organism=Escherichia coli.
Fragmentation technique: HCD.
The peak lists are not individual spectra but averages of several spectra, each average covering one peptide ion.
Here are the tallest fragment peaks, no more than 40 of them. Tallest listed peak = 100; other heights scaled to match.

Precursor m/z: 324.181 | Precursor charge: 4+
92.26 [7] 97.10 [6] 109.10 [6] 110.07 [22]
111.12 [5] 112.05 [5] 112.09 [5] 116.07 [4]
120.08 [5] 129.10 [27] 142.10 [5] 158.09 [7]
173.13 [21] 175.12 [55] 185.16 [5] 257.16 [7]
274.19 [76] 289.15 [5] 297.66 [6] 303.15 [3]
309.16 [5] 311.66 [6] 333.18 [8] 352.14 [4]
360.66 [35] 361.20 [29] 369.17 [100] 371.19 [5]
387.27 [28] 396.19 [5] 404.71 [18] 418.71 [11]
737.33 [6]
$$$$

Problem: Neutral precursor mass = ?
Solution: Neutral mass = 4 × (m/z − 1.00728) = 1292.695 Da.

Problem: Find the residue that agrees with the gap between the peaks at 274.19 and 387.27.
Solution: That is a gap of 113.08, so it matches leucine or isoleucine (L/I) (residue mass 113.08).

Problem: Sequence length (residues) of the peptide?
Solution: Peptide length = 11 residues.

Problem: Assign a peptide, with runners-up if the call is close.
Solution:
  KNNQHDVAIVR: 99%

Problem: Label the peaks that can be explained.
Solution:
imm. H 110.07
imm. R-NH3 112.09
y1-NH3 158.09
y1 175.12
y2-NH3 257.16
y2 274.19
b5^2 311.66
b6-NH3^2 360.66
b6^2 369.17
y3 387.27
b7^2 418.71
b6 737.33

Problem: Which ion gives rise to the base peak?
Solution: At m/z 369.17 the ion is b6^2, which denotes the first 6 residues (KNNQHD), charge 2+.

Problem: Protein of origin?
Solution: 2-oxoglutarate dehydrogenase E1 component (sucA, P0AFG3), residues 834 to 844.

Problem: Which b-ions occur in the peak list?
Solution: b5, b6 and b7.

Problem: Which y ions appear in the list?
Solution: y1, y2 and y3.